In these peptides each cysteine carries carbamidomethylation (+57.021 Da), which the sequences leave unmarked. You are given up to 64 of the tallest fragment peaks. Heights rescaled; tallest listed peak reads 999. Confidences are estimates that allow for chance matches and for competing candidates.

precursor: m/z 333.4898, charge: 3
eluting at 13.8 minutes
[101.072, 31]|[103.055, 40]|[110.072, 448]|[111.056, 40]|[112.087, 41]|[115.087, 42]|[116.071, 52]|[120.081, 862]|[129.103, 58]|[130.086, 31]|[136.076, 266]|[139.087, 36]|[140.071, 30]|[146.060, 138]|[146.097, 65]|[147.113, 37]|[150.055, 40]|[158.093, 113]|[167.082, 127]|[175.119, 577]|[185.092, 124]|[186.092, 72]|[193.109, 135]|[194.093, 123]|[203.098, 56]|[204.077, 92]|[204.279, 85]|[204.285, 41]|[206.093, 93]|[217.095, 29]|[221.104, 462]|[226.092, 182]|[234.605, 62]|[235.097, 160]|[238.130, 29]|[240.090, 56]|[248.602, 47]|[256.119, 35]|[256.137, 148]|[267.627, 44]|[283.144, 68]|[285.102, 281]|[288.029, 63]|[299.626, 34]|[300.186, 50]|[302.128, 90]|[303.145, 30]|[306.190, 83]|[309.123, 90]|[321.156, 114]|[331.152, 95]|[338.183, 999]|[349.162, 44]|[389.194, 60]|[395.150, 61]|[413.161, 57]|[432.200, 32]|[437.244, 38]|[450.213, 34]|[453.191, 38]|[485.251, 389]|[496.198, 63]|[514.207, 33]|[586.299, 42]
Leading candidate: HM(+15.99)QTFYR (prob. 0.99)
Modified residues: oxidation on M2; Precursor error: +3.6 ppm; Protein: Lariat debranching enzyme (DBR1, Q9UK59); Protein positions: 60-66; Protein's organism: Homo sapiens; Order taken from the database: H1-M2
Peak assignments: 175.119 y1; 338.183 y2; 485.251 y3; 586.299 y4; 285.102 b2; 413.161 b3; 514.207 b4; 158.093 y1-17; 321.156 y2-17; 221.104 b2-64; 349.162 b3-64; 395.150 b3-18; 450.213 b4-64; 496.198 b4-18; 248.602 b4-18^2+; 101.072 imm(Q); 110.072 imm(H); 112.087 imm(R-17); 120.081 imm(F); 136.076 imm(Y)

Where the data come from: The sample was prepared from Homo sapiens. Sample conditions: strain: HEK293; material: cells; method: SILAC labelling; fraction: 09. The proteins were cleaved with trypsin. The fragments were produced by HCD.